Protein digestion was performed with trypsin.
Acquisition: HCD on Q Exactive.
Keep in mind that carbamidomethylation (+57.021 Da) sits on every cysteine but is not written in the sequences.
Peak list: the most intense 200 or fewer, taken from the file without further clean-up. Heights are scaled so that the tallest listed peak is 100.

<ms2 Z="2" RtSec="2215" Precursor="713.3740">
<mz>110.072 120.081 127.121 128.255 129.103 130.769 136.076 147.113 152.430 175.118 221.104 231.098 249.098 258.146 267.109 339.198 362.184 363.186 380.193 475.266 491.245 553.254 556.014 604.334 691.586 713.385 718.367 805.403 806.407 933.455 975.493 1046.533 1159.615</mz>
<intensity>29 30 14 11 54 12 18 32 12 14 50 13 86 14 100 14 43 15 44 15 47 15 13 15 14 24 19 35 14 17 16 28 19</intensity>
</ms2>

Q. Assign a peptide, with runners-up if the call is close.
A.
1) EHLLQSNIGTGEK, 99%

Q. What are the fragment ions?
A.
* 110.07 = imm. H
* 129.10 = y1-H2O
* 147.11 = y1
* 249.10 = b2-H2O
* 258.15 = y2-H2O
* 267.11 = b2
* 362.18 = b3-H2O
* 363.19 = b3-H2O isotope
* 380.19 = b3
* 475.27 = b4-H2O
* 491.25 = y5
* 604.33 = y6
* 718.37 = y7
* 805.40 = y8
* 806.41 = y8 isotope
* 933.46 = y9
* 975.49 = b9-NH3
* 1046.53 = y10
* 1159.62 = y11